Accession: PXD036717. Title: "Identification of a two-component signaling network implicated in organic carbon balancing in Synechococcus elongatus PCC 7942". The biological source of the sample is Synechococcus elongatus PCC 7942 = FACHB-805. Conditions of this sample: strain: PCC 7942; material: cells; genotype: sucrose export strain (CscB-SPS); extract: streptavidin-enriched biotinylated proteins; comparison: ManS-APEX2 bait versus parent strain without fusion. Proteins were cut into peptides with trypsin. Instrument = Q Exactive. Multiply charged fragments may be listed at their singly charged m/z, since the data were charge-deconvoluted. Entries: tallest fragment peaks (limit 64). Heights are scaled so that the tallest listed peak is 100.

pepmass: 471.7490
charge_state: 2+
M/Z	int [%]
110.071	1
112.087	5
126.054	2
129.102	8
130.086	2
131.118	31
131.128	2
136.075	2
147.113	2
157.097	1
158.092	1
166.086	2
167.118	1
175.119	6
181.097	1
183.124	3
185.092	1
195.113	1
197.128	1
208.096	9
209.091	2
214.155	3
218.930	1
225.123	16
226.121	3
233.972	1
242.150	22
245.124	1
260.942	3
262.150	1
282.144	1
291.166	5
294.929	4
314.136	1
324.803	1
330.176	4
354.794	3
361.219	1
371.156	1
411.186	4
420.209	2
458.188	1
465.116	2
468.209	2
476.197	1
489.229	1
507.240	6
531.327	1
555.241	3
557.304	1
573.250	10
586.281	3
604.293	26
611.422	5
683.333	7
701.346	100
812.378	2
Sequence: IQPPSEGSK 0.99
Modified residues: none
Formula: C40H67N11O15
Calculated mass: 941.4818 Da
Share of listed intensity explained: 66%
Backbone bonds with an ion: 6 of 8
Observed mass: 941.483 Da
Residues whose order the peaks leave open: I1-Q2, G7-S8
Peak assignments: {"y1-H2O+": 129.102, "y1-NH3+": 130.086, "y1+": 147.113, "internal PS-CO": 157.097, "internal PP-CO": 167.118, "internal PS": 185.092, "internal PP": 195.113, "a2+": 214.155, "b2-NH3+": 225.123, "b2+": 242.150, "internal PPS": 282.144, "y3+": 291.166, "internal PSE": 314.136, "internal PSEG": 371.156, "internal PPSE": 411.186, "y4+": 420.209, "internal PSEGS": 458.188, "internal PPSEG": 468.209, "y5-H2O+": 489.229, "y5+": 507.240, "internal PPSEGS": 555.241, "y6-H2O+": 586.281, "y6+": 604.293, "y7-H2O+": 683.333, "y7+": 701.346, "y8-NH3+": 812.378}